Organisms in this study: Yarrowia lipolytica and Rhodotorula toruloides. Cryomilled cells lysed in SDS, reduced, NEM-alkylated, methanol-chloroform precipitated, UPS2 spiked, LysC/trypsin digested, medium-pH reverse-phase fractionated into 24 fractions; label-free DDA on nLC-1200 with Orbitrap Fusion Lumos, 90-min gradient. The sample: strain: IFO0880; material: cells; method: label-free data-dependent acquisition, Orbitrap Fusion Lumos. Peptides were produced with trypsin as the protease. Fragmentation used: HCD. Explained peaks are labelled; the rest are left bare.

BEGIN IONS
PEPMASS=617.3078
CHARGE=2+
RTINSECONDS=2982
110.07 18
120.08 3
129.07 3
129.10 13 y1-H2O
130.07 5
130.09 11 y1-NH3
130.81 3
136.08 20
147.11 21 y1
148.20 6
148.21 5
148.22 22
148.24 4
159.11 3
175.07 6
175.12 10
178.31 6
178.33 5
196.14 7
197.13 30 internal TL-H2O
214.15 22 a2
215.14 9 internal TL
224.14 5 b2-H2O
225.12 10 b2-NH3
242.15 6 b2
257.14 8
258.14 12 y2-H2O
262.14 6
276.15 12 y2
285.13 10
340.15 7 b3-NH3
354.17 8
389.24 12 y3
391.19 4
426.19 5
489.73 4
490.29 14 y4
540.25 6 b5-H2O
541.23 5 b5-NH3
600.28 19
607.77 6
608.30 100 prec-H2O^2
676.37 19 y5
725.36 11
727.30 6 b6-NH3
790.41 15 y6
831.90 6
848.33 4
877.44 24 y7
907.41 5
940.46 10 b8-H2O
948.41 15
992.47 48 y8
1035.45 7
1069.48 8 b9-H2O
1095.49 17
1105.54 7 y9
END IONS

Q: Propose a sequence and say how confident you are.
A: QLDSNWTLEK
Match probability: 99%

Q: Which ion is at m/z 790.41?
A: m/z 790.41 is assigned as y6, that is, the last 6 residues (NWTLEK), charge 1+.

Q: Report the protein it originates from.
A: RHTO0S10e05952g1_1 (RHTO0S_10e05952g, A0A061BBB3, Rhodotorula toruloides), residues 127 to 136; the same sequence is also encoded elsewhere (other genes: 2).